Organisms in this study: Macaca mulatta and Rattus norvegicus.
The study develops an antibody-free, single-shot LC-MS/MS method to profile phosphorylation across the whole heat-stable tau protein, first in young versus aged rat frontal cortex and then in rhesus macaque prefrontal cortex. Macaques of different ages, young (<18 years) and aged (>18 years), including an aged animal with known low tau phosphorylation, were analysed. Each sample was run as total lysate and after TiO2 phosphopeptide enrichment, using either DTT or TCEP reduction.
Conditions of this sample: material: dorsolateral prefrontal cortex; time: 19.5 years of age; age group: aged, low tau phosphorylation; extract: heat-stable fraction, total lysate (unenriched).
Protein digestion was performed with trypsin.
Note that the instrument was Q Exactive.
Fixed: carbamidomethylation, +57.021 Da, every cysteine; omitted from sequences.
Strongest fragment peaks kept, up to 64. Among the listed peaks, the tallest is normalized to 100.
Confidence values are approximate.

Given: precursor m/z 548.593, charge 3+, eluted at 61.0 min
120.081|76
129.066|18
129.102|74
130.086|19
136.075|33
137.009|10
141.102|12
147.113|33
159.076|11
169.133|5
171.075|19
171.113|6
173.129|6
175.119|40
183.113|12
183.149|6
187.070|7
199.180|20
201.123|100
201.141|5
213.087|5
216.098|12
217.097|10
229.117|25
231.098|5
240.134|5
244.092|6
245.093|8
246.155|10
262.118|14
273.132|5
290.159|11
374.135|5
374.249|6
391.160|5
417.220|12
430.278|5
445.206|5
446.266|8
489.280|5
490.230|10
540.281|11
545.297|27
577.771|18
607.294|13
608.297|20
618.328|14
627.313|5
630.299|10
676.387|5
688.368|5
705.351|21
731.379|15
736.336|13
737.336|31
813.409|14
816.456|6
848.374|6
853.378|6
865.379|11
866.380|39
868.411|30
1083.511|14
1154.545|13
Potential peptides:
1. FNEVASQYSEDKAR (confidence 99%)
Modifications: none | Explained intensity: 32% | Bond coverage: 11 of 13 | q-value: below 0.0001 | Neutral mass: 1642.757 Da
Ion assignments:
ion	m/z
imm. F	120.081
imm. Y	136.075
y1	175.119
b2-17	245.093
y2	246.155
b2	262.118
b3-17	374.135
y3	374.249
b3	391.160
y4	489.280
b4	490.230
y10^2+	577.771
y5	618.328
y11^2+	627.313
y6	705.351
y7	868.411
y9	1083.511
y10	1154.545